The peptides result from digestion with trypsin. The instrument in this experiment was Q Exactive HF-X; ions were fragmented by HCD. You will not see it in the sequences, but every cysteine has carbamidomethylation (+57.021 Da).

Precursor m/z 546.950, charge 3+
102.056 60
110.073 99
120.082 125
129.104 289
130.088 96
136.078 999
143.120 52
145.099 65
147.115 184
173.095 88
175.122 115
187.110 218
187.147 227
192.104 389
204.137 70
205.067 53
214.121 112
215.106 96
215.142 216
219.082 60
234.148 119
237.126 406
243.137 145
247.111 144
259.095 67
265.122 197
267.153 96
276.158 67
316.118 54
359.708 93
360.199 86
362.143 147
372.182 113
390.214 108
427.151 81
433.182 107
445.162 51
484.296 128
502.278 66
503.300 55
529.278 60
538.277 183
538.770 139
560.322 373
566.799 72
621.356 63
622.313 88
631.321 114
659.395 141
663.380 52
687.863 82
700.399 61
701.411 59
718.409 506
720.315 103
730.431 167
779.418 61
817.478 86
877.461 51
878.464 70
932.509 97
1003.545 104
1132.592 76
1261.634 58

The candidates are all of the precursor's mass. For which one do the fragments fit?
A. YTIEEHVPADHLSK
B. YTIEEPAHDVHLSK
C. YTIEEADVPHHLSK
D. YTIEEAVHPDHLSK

Candidate C: YTIEEADVPHHLSK. Matched b and y ions: 11 for A, 11 for B, 16 for C and 12 for D.

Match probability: 99%
Assigned peaks: 136.078 -> Imm-Y, 718.409 -> y6, 237.126 -> a2, 129.104 -> y1-H2O, 187.147 -> internal TI-CO, 215.142 -> internal TI, 265.122 -> b2, 147.115 -> y1, 243.137 -> internal IE, 247.111 -> b2-H2O, 484.296 -> y4, 234.148 -> y2, 631.321 -> y11 2+, 372.182 -> internal IEE, 1003.545 -> y9, 110.073 -> Imm-H, 932.509 -> y8, 130.088 -> y1-NH3, 359.708 -> y6 2+, 622.313 -> y11-H2O 2+, 360.199 -> b3-H2O, 817.478 -> y7, 687.863 -> y12 2+, 1132.592 -> y10, 566.799 -> y10 2+, 259.095 -> internal EE, 502.278 -> y9 2+, 621.356 -> y5, 700.399 -> y6-H2O, 102.056 -> Imm-E, 1261.634 -> y11, 316.118 -> internal EAD, 445.162 -> internal EEAD
Further peaks fit a co-eluting peptide: DVM[+15.9949]AVGISQR (2+, m/z 546.29): 175.122 -> y1, 215.106 -> b2, 362.143 -> b3, 390.214 -> y3, 433.182 -> b4, 503.300 -> y4, 560.322 -> y5, 659.395 -> y6, 730.431 -> y7